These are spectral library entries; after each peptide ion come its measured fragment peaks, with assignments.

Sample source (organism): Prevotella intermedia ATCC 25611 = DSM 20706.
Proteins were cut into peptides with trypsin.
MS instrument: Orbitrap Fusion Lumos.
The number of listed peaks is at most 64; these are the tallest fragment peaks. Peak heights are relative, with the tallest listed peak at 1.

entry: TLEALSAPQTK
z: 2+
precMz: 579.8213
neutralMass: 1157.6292
mz_values: [84.080, 86.096, 101.071, 102.055, 110.071, 120.081, 129.102, 130.086, 136.076, 147.113, 173.092, 175.119, 185.165, 187.144, 197.129, 201.087, 204.134, 209.092, 215.139, 217.082, 226.119, 242.077, 243.134, 248.161, 249.160, 268.166, 286.177, 296.160, 314.171, 326.171, 327.166, 341.144, 344.182, 345.181, 359.191, 361.137, 365.182, 372.717, 379.199, 397.208, 415.219, 455.262, 465.137, 466.138, 472.083, 473.272, 484.240, 544.309, 547.310, 551.229, 599.376, 631.341, 726.411, 728.421, 744.425, 799.459, 815.462, 862.409, 880.424, 890.408, 900.506, 926.495, 944.505, 1043.489]
intensity_values: [0.022, 0.105, 0.027, 0.023, 0.019, 0.021, 0.054, 0.030, 0.098, 0.080, 0.016, 0.026, 0.043, 1.000, 0.024, 0.061, 0.023, 0.024, 0.491, 0.021, 0.090, 0.032, 0.058, 0.058, 0.057, 0.024, 0.025, 0.021, 0.034, 0.026, 0.054, 0.018, 0.157, 0.024, 0.019, 0.026, 0.026, 0.020, 0.018, 0.049, 0.111, 0.037, 0.026, 0.059, 0.016, 0.685, 0.026, 0.196, 0.032, 0.029, 0.063, 0.450, 0.021, 0.032, 0.266, 0.035, 0.353, 0.018, 0.037, 0.026, 0.035, 0.072, 0.442, 0.031]
ion: ["imm K-NH3", "imm L/I", "imm Q", "imm E", null, null, "y1-H2O", "y1-NH3", null, "y1", "int. EA-CO", null, null, "a2", "b2-H2O", "int. EA", null, null, "b2", null, "int. PQ", null, "int. LE", "y2", null, null, null, "int. LEA-H2O", "int. LEA", "b3-H2O", "int. PQT", null, "b3", null, "y3-NH3", null, null, "y7^2+", null, "b4-H2O", "b4", "y4-H2O", null, null, null, "y4", null, "y5", null, null, null, "y6", "y7-H2O", null, "y7", null, "y8", null, null, null, null, "y9-H2O", "y9", null]
Certainty: secure

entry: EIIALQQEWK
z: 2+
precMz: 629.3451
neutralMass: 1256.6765
mz_values: [101.071, 102.055, 110.071, 120.081, 129.102, 130.086, 136.076, 144.833, 145.061, 147.113, 157.134, 170.294, 173.093, 175.119, 178.134, 178.246, 180.102, 183.113, 183.149, 185.129, 185.165, 187.072, 197.128, 213.161, 215.139, 225.123, 228.492, 229.118, 234.125, 243.134, 249.161, 258.108, 310.212, 314.134, 333.192, 334.843, 338.208, 356.218, 357.105, 364.234, 366.605, 398.216, 407.747, 409.246, 445.166, 455.702, 499.208, 546.871, 558.247, 572.288, 590.293, 619.152, 671.333, 700.345, 701.329, 718.352, 770.402, 831.437, 833.453, 902.475, 946.471, 948.532, 949.513, 1015.558]
intensity_values: [0.073, 0.062, 0.238, 0.179, 0.168, 0.105, 0.358, 0.052, 0.183, 0.213, 0.090, 0.072, 0.059, 0.101, 0.072, 0.232, 0.064, 0.071, 0.089, 0.181, 0.132, 0.066, 0.382, 0.078, 1.000, 0.142, 0.061, 0.075, 0.083, 0.604, 0.121, 0.080, 0.149, 0.107, 0.248, 0.069, 0.370, 0.145, 0.079, 0.070, 0.065, 0.098, 0.084, 0.142, 0.300, 0.089, 0.081, 0.077, 0.198, 0.091, 0.255, 0.075, 0.249, 0.085, 0.106, 0.337, 0.267, 0.594, 0.149, 0.985, 0.086, 0.077, 0.113, 0.601]
ion: ["imm Q", "a1", null, null, "y1-H2O", "y1-NH3", null, null, null, "y1", "int. IA-CO", null, null, null, null, null, null, null, null, "int. IA", null, null, null, null, "a2", "b2-H2O", null, null, null, "b2", null, "int. QE", null, null, "y2", null, "b3-H2O", "b3", null, null, null, null, null, "b4-H2O", null, null, null, null, null, "y4-H2O", "y4", null, null, "y5-H2O", "y5-NH3", "y5", null, "y6", null, "y7", null, null, null, "y8"]
Certainty: secure

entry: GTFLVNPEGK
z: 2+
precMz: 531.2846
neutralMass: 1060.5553
mz_values: [84.081, 86.060, 86.097, 110.072, 113.072, 120.074, 120.076, 120.081, 129.103, 130.087, 131.082, 136.076, 141.067, 147.114, 159.077, 178.245, 185.166, 186.125, 187.145, 204.136, 212.105, 213.161, 214.120, 221.130, 227.084, 227.104, 233.167, 234.145, 243.113, 249.125, 260.142, 261.162, 284.126, 288.137, 302.137, 306.147, 312.173, 315.168, 323.136, 327.204, 333.179, 340.168, 341.148, 360.230, 391.236, 394.211, 398.168, 401.222, 412.222, 419.232, 430.182, 430.233, 452.254, 482.226, 522.283, 526.266, 527.250, 544.277, 555.244, 626.323, 643.346, 654.310, 756.431, 903.500]
intensity_values: [0.030, 0.018, 0.128, 0.030, 0.086, 0.030, 0.050, 1.000, 0.089, 0.025, 0.159, 0.020, 0.039, 0.050, 0.104, 0.031, 0.034, 0.027, 0.018, 0.156, 0.038, 0.025, 0.046, 0.033, 0.028, 0.049, 0.277, 0.021, 0.020, 0.030, 0.034, 0.138, 0.028, 0.555, 0.037, 0.157, 0.056, 0.032, 0.020, 0.018, 0.049, 0.043, 0.043, 0.021, 0.050, 0.017, 0.019, 0.026, 0.084, 0.073, 0.024, 0.755, 0.029, 0.018, 0.019, 0.046, 0.090, 0.468, 0.017, 0.020, 0.849, 0.021, 0.476, 0.193]
ion: ["imm K-NH3", null, "imm L/I", null, null, null, null, "imm F", "y1-H2O", "y1-NH3", "a2", null, "b2-H2O", "y1", "b2", null, "int. LV-CO", "y2-H2O", null, "y2", "int. NP", "int. LV", "int. VN", "int. TF-CO", null, "int. PE", "int. FL-CO", null, null, "int. TF", null, "int. FL", "int. PEG", "b3-H2O", null, "b3", null, "y3-H2O", "int. NPE-H2O", "int. LVN", "y3", null, "int. NPE", "int. FLV", "a4", null, "int. NPEG", "b4-H2O", "y4-H2O", "b4", null, "y4", "y8^2+", null, "precursor-H2O^2+", "y5-H2O", "y5-NH3", "y5", null, "y6-NH3", "y6", null, "y7", "y8"]
Certainty: secure